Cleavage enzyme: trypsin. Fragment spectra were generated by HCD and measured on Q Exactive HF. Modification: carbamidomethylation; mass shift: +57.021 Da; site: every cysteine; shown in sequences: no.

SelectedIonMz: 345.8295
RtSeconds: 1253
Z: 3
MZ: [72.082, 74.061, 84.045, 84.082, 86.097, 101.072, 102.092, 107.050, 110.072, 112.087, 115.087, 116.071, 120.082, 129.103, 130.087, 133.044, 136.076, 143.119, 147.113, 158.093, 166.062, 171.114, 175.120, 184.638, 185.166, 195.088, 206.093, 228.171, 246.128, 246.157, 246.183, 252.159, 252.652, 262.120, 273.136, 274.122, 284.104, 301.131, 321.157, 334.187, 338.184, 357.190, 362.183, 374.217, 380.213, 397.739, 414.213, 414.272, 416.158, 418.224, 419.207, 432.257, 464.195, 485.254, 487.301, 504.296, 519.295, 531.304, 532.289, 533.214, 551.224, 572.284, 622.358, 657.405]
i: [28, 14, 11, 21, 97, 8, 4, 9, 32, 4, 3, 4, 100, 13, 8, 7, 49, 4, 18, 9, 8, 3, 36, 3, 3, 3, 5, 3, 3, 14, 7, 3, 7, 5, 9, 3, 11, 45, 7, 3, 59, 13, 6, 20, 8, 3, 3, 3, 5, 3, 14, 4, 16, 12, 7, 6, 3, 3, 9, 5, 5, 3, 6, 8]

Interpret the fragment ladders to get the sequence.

For the precursor at m/z 345.8295 in charge state 3+, the neutral mass is 1034.467 Da.

y ions: C-terminus first, starting mass water plus a proton (19.018):
y1 175.120: +156.102 = R
y2 338.184: +163.064 = Y
y3 485.254: +147.070 = F
y4 572.284: +87.030 = S
Last y -> MH+ (whole peptide): 463.19 = a stretch that the mass alone does not identify

Reading from the N-terminal end, the b series starts at a proton (1.007):
b2 301.131: +300.124 = a gap consistent with H + Y, or N + W
b3 464.195: +163.064 = Y
b4 551.224: +87.029 = S
Step from the last b ion to MH+ less water: 466.24 = a stretch that the mass alone does not identify

Combined: [300.124 Da]YSFYR. These steps give only the mass of each gap.

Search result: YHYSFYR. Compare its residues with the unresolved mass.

300.124 Da is YH, whose residues add up to 300.122.
Whole peptide: calculated 1034.461 Da, measured 1034.467.

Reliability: confident, 98%
Peak labels: 110.072 = imm H; 112.087 = imm R-NH3; 120.082 = imm F; 136.076 = imm Y; 158.093 = y1-NH3; 175.120 = y1; 273.136 = a2; 301.131 = b2; 321.157 = y2-NH3; 338.184 = y2; 464.195 = b3; 485.254 = y3; 533.214 = b4-H2O; 551.224 = b4; 572.284 = y4